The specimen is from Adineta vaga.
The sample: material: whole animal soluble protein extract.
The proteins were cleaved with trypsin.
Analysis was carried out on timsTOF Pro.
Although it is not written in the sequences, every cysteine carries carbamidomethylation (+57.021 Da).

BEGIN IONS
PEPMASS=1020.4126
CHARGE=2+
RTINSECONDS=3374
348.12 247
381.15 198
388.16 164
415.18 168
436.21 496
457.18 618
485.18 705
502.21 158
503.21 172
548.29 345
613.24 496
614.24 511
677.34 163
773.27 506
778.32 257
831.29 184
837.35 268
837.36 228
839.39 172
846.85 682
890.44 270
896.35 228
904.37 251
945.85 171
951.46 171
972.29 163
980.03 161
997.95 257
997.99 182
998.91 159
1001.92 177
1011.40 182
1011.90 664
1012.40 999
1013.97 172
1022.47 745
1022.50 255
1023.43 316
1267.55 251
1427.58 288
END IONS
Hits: {"TMDHQCGEMICELMER": "very strong"}
Chemical formula: C79H130N24O29S5 | Calculated monoisotopic mass: 2038.8039 Da | Bond coverage: 8 of 15 | Measured neutral mass: 2038.811 Da | Residues the ladder does not order: T1-M2, G7-I10, L13-R16
What each peak is: [(1012.40, "precursor-NH3 2+ M+1"), (485.18, "b4"), (846.85, "y13 2+"), (1011.90, "precursor-NH3 2+"), (773.27, "b6"), (613.24, "b5"), (548.29, "y4"), (1427.58, "y11"), (778.32, "y12 2+"), (904.37, "y14 2+"), (1267.55, "y10"), (348.12, "b3"), (837.36, "y6"), (381.15, "internal DHQ"), (1011.40, "precursor-H2O 2+"), (677.34, "y5")]